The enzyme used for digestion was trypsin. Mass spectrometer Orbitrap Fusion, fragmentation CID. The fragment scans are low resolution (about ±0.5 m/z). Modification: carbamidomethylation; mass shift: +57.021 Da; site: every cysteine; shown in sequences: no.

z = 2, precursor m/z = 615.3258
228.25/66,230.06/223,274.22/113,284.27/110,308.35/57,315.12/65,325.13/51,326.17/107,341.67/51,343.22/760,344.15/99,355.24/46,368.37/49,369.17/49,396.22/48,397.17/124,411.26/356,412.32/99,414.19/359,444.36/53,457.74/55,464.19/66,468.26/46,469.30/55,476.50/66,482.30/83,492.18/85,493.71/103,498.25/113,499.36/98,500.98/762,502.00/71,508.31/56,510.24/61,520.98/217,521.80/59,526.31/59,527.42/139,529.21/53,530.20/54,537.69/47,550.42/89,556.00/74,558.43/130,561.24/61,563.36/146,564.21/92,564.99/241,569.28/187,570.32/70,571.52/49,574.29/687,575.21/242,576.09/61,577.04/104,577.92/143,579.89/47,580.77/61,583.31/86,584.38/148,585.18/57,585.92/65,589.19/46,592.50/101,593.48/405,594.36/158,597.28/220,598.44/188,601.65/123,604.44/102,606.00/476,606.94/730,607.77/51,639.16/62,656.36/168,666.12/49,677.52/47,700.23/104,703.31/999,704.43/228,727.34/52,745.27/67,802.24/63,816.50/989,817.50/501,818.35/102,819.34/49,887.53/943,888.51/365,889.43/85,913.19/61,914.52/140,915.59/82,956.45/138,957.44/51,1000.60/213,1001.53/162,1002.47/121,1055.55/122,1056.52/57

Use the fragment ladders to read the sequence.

For the precursor at m/z 615.3258 in charge state 2+, the neutral mass is 1228.637 Da.

The y-ion series, read from the C-terminus, with a start of 19.018 (water plus a proton):
y2 274.22: +255.20 = perhaps R + V (order unknown)
y3 411.26: +137.04 = H
y4 574.29: +163.03 = Y
y5 703.31: +129.02 = E
y6 816.50: +113.19 = L/I
y7 887.53: +71.03 = A
y8 1000.60: +113.07 = L/I
Beyond the last y ion, up to the whole peptide (MH+): 229.04 = perhaps D + N, or K/Q + T (order unknown)

In the b series, reading runs from the N-terminus and begins at a proton (1.007):
b2 230.06: +229.05 = perhaps D + N, or K/Q + T (order unknown)
b3 343.22: +113.16 = L/I
b4 414.19: +70.97 = A
b5 527.42: +113.23 = L/I
b6 656.36: +128.94 = E
b8 956.45: +300.09 = perhaps H + Y, or N + W (order unknown)
b9 1055.55: +99.10 = V
Last b -> MH+ - H2O (whole peptide): 156.08 = R

So far the sequence reads <gap 229.05>LALEYHVR, with masses in place of the unread parts. Leu and Ile weigh the same, so both are written L.

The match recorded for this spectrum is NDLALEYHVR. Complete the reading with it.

ND accounts for the 229.05 gap (calc. 229.070).
Total: 1228.620 Da calculated, 1228.637 Da from the precursor.

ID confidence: 0.99
Assigned peaks: 230.06 is b2, 274.22 is y2, 315.12 is a3, 325.13 is b3-H2O, 326.17 is b3-NH3, 343.22 is b3, 396.22 is b4-H2O, 397.17 is b4-NH3, 411.26 is y3, 412.32 is y3 13C, 414.19 is b4, 444.36 is y7^2, 500.98 is y8^2, 510.24 is b5-NH3, 527.42 is b5, 558.43 is y9^2, 574.29 is y4, 575.21 is y4 13C, 606.00 is precursor-H2O^2, 656.36 is b6, 703.31 is y5, 704.43 is y5 13C, 816.50 is y6, 817.50 is y6 13C, 887.53 is y7, 888.51 is y7 13C, 956.45 is b8, 957.44 is b8 13C, 1000.60 is y8, 1001.53 is y8 13C, 1055.55 is b9, 1056.52 is b9 13C